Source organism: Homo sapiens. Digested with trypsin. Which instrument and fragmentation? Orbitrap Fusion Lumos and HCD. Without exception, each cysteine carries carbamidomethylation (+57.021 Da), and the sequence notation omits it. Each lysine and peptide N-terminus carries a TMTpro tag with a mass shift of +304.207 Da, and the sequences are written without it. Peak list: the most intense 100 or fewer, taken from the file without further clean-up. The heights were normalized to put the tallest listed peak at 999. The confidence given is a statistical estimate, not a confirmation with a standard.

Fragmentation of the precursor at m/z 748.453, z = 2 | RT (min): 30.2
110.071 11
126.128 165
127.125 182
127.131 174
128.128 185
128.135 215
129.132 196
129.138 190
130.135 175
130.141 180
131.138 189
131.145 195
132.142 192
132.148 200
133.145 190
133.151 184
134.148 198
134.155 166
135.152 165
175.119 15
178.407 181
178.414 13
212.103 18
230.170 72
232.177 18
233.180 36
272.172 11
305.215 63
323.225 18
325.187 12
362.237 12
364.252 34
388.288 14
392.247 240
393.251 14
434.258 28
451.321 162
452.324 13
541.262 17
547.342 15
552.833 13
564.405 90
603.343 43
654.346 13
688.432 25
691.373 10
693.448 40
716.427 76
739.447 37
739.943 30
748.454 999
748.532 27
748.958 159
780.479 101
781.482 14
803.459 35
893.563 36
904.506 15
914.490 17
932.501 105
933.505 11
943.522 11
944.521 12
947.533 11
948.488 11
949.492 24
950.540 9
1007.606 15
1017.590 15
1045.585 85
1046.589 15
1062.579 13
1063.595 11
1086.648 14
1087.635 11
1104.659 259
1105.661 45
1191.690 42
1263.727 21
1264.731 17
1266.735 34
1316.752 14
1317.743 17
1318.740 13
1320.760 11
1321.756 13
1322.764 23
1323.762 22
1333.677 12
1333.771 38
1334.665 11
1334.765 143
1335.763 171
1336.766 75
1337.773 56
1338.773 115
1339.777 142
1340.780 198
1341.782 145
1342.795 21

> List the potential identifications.
SPNLSEIK [confident]

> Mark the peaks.
748.454,parent 2+
1104.659,y(7)
392.247,b(1)
128.135,reporter ion
132.148,reporter ion
134.148,reporter ion
129.132,reporter ion
131.145,reporter ion
132.142,reporter ion
129.138,reporter ion
133.145,reporter ion
131.138,reporter ion
128.128,reporter ion
133.151,reporter ion
127.125,reporter ion
130.141,reporter ion
130.135,reporter ion
127.131,reporter ion
134.155,reporter ion
135.152,reporter ion
126.128,reporter ion
451.321,y(1)
748.958,parent 2+ isotope
932.501,b(6)
780.479,y(4)
564.405,y(2)
1045.585,b(7)
716.427,b(4)
305.215,whole tag
1105.661,y(7) isotope
603.343,b(3)
693.448,y(3)
739.447,parent-H2O 2+
893.563,y(5)
803.459,b(5)
364.252,a(1)
739.943,parent-H2O 2+ isotope
688.432,a(4)
212.103,int PN
914.490,b(6)-H2O
541.262,int PNLSE
904.506,a(6)
1046.589,b(7) isotope
1017.590,a(7)
1007.606,y(6)
781.482,y(4) isotope
1086.648,y(7)-H2O
393.251,b(1) isotope
452.324,y(1) isotope
654.346,int PNLSEI
552.833,y(7) 2+
325.187,int PNL
933.505,b(6) isotope
1087.635,y(7)-NH3

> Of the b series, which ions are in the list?
b1, b3, b4, b5, b6 and b7.

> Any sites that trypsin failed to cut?
It has none.

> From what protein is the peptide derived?
Inactive tyrosine-protein kinase PEAK1 (PEAK1, Q9H792), residues 587 to 594.

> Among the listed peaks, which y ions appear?
y1, y2, y3, y4, y5, y6 and y7.